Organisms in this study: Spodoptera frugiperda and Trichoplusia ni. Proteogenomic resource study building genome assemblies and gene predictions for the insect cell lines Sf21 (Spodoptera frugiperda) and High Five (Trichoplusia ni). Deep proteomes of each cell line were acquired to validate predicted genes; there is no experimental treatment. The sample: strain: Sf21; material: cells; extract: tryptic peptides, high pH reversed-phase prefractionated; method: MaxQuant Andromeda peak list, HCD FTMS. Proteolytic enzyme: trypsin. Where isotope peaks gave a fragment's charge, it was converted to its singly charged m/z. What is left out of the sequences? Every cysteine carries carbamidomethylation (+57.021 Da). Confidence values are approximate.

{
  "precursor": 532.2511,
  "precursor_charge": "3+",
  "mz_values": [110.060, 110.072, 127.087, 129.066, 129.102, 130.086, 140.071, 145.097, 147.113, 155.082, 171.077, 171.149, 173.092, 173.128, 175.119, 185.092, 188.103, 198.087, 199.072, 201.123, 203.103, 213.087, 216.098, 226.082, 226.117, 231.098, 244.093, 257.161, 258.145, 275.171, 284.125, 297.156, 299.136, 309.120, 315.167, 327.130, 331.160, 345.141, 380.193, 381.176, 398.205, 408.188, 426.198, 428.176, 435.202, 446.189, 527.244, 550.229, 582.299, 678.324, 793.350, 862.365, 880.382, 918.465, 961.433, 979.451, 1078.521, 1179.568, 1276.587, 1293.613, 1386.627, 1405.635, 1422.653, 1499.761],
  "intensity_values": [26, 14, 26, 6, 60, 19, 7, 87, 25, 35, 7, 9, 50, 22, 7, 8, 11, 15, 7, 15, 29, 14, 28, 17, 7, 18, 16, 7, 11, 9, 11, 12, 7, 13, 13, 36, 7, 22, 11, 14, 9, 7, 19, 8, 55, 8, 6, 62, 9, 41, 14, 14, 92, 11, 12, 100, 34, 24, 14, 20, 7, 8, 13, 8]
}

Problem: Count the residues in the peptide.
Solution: The peptide is 14 residues long.

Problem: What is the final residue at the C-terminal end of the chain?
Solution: Lysine [K].

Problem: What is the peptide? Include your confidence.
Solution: ATENTVVSDKN[Deamidated]CQK
Probability: 99%

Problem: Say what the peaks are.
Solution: y1 at 147.11; y2 at 275.17; y3 at 435.20; y4 at 550.23; y5 at 678.32; y6 at 793.35; y7 at 880.38; y8 at 979.45; y9 at 1078.52; y10 at 1179.57; y11 at 1293.61; y12 at 1422.65; b2 at 173.09; y1-H2O at 129.10; y1-NH3 at 130.09; y2-H2O at 257.16; y2-NH3 at 258.15; y7-H2O at 862.37; y8-H2O at 961.43; y11-NH3 at 1276.59; y12-NH3 at 1405.64; b2-H2O at 155.08; b3-H2O at 284.13; a2 at 145.10; internal TV-CO at 173.13; internal NT-CO at 188.10; internal NT-H2O at 198.09; internal TV at 201.12; internal TE-CO at 203.10; internal TE-H2O at 213.09; internal NT at 216.10; internal EN-H2O at 226.08; internal TE at 231.10; internal EN at 244.09; internal NTV-H2O at 297.16; internal NTV at 315.17; internal TEN-H2O at 327.13; internal SDK at 331.16; internal TEN at 345.14; internal TENT at 446.19

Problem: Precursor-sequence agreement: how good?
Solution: Since the calculated m/z is 532.2508, the error works out to +0.6 ppm.

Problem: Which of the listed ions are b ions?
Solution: b2.

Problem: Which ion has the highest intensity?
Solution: The peak at m/z 979.451 belongs to y8, i.e. the last 8 residues (VSDKNCQK), charge 1+.